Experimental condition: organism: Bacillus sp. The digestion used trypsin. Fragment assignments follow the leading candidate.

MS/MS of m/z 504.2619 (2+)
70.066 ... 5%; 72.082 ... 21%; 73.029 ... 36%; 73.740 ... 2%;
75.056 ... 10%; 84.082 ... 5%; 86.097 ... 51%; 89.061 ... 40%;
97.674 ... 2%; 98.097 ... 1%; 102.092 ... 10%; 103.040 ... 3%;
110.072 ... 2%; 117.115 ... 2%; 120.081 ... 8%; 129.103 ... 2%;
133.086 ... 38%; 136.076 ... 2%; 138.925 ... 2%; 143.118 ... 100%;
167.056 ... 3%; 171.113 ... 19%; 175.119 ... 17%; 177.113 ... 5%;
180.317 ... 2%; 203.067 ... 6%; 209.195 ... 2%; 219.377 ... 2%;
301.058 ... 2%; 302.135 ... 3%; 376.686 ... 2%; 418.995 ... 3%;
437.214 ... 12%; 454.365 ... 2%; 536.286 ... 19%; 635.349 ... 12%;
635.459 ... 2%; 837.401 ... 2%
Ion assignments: 175.119 [y1+ +R], 437.214 [y3+ +FD], 536.286 [y4+ +V], 635.349 [y5+ +V], 837.401 [y7+ +SD], 171.113 [b2+ +GI], 143.118 [a2+], 203.067 [int. SD], 302.135 [int. SDV], 72.082 [immonium V], 86.097 [immonium L/I], 120.081 [immonium F]
Interpretation: GISDVVFDR, almost certain, 99%
Mods: none | Calculated monoisotopic mass: 1006.5084 Da | Mass error: +0.9 ppm | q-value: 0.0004 | Measured neutral mass: 1006.509 Da | Order taken from the database: G1-I2, S3-D4, F7-D8